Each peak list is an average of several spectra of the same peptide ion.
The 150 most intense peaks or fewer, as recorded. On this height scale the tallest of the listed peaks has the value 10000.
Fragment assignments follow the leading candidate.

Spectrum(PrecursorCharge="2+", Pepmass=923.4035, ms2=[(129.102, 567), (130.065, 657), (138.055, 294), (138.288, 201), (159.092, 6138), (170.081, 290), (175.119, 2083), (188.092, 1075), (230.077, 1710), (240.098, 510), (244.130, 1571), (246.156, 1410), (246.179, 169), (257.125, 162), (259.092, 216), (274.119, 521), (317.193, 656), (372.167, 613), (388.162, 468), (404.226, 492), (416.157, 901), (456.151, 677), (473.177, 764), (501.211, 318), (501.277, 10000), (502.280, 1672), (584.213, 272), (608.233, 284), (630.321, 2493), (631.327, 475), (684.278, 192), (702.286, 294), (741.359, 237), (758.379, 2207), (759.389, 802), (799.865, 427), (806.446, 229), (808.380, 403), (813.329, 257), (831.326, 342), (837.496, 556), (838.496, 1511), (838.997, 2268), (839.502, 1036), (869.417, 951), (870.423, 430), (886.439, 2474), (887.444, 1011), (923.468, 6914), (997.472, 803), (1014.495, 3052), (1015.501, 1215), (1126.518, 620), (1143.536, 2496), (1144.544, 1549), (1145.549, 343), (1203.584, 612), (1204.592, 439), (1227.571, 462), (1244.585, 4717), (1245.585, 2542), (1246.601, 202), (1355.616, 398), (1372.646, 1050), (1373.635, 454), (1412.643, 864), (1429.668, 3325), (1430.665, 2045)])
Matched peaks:
175.119,y1
246.156,y2
317.193,y3
404.226,y4
501.277,y5
630.321,y6
758.379,y7
886.439,y8
1014.495,y9
1143.536,y10
1244.585,y11
1372.646,y12
1429.668,y13
808.380,y14++
741.359,y7-NH3
869.417,y8-NH3
997.472,y9-NH3
1126.518,y10-NH3
1227.571,y11-NH3
1355.616,y12-NH3
1412.643,y13-NH3
799.865,y14-NH3++
456.151,b4-H2O
584.213,b5-H2O
257.125,internal-QQ
372.167,internal-WGQ
159.092,immonium W
502.280,y5 iso1
631.327,y6 iso1
759.389,y7 iso1
870.423,y8-NH3 iso1
887.444,y8 iso1
1015.501,y9 iso1
1144.544,y10 iso1
1145.549,y10 iso2
1245.585,y11 iso1
1246.601,y11 iso2
1373.635,y12 iso1
1430.665,y13 iso1
Putative peptide: N[Deamidated]N[Deamidated]WGQTEQQQEPSAAR 98%
Modifications: deamidation on N1 and deamidation on N2; Calculated monoisotopic mass: 1844.7925 Da; Source protein: ATP-dependent protease ATPase subunit HslU (hslU, P0A6H5); Location: 141-156; Organism: Escherichia coli; Order taken from the database: none

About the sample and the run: The sample was obtained from Escherichia coli. These are HCD spectra.